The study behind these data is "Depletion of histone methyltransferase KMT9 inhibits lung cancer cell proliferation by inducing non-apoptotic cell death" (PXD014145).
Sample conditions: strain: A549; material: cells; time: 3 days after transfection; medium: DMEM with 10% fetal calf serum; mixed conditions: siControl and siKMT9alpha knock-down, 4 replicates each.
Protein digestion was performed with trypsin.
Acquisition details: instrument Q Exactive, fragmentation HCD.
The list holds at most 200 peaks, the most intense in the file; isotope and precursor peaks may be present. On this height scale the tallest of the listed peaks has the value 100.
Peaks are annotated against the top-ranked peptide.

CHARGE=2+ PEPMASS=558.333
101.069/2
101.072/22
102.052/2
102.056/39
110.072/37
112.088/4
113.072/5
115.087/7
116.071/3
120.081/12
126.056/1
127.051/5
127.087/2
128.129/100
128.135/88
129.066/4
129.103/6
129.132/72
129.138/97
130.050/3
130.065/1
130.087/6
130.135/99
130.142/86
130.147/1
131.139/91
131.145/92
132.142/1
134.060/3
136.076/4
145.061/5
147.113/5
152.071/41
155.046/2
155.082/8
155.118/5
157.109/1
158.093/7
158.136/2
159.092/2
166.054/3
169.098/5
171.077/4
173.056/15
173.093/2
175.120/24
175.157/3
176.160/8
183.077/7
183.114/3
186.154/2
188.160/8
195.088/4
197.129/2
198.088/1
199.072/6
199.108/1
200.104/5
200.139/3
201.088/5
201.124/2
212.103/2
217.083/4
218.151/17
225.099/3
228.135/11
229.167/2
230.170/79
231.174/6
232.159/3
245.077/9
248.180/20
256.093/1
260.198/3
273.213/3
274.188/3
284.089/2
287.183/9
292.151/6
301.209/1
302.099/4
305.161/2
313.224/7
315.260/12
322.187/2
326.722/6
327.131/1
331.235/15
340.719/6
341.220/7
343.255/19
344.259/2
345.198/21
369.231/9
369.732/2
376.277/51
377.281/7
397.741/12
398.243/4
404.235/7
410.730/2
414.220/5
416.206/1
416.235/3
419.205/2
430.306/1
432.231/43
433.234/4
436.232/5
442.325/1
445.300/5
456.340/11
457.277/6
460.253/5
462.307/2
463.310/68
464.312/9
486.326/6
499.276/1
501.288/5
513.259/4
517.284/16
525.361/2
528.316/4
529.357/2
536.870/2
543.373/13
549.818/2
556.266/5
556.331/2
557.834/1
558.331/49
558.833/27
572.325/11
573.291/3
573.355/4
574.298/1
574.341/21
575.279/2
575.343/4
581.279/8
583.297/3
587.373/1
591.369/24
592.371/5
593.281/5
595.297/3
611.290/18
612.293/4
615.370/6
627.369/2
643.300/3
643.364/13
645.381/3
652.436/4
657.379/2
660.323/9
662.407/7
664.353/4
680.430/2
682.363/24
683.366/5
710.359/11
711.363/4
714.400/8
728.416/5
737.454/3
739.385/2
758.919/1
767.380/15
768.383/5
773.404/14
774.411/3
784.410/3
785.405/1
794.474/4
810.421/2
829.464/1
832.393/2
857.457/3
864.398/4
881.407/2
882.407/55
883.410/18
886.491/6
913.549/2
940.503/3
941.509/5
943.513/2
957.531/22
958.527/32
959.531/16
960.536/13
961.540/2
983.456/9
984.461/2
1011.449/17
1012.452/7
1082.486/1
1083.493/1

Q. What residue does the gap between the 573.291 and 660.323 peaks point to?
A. Gap of 87.032 observed, consistent with residue mass 87.032 for serine (S).

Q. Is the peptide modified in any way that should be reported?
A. Yes. Reportable: a TMT 6/10/11-plex tag on the N-terminus.

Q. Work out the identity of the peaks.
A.
175.120 → y1 +R
322.187 → y2 +F
436.232 → y4 +GG
573.291 → y5 +H
660.323 → y6 +S
773.404 → y7 +L
343.255 → b1 +[+229.1629]-I
456.340 → b2 +L
543.373 → b3 +S
680.430 → b4 +H
340.719 → b4^2
737.454 → b5 +G
369.231 → b5^2
794.474 → b6 +G
397.741 → b6^2
157.109 → y1-H2O
158.093 → y1-NH3
305.161 → y2-NH3
419.205 → y4-NH3
556.266 → y5-NH3
643.300 → y6-NH3
525.361 → b3-H2O
315.260 → a1
652.436 → a4
549.818 → parent-NH3^2
558.331 → parent^2
110.072 → immonium H
112.088 → immonium R-NH3
120.081 → immonium F
230.170 → whole tag
128.129 → reporter ion
128.135 → reporter ion
129.132 → reporter ion
129.138 → reporter ion
130.135 → reporter ion
130.142 → reporter ion
130.147 → reporter ion
131.139 → reporter ion
131.145 → reporter ion
132.142 → reporter ion iso1
231.174 → whole tag iso1
344.259 → b1 iso1
369.732 → b5^2 iso1
398.243 → b6^2 iso1
558.833 → parent^2 iso1
574.298 → y5 iso1
774.411 → y7 iso1

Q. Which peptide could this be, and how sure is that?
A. [+229.1629]-ILSHGGFR - 0.90

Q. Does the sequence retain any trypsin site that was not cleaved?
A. No missed sites.